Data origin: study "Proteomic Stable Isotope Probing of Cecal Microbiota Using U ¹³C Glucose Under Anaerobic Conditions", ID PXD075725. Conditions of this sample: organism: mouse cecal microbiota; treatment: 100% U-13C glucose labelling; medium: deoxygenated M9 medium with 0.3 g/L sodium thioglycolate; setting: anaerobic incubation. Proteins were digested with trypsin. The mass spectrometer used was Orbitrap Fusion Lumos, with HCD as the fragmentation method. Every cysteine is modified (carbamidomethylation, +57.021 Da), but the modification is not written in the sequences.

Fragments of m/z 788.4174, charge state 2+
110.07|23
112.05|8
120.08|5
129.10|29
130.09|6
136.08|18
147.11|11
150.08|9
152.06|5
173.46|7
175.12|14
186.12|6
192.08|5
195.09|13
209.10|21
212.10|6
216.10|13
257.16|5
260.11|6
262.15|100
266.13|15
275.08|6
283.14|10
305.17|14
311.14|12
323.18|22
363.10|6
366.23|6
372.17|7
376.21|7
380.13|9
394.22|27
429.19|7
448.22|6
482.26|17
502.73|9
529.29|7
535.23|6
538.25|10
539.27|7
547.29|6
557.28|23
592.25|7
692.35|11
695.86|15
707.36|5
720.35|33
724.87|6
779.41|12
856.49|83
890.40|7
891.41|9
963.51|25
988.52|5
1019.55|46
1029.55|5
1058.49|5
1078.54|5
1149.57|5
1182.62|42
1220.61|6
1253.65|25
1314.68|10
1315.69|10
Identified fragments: 262.15 = y2, 856.49 = y8, 1019.55 = y9, 1182.62 = y10, 720.35 = b6, 394.22 = b4, 1253.65 = y11, 557.28 = b5, 110.07 = imm(H), 323.18 = b3, 209.10 = int. HA, 136.08 = imm(Y), 695.86 = y12++, 266.13 = int. GHA, 175.12 = y1, 305.17 = b3-H2O, 195.09 = int. GH, 779.41 = parent-H2O++, 692.35 = b13-H2O++, 1315.69 = b12 iso1, 1314.68 = b12, 429.19 = int. GHAY, 539.27 = b5-H2O, 529.29 = a5, 372.17 = int. HAY, 376.21 = b4-H2O, 186.12 = b2, 366.23 = a4, 535.23 = int. HAYY, 547.29 = y5, 448.22 = y4, 1029.55 = b9
Best hit: KGHAYYPIVVADSR
Estimated probability: 99%
Explained intensity: 70% | Observed mass: 1574.820 Da | Residues the ladder does not order: K1-G2, P7-V9, A11-D12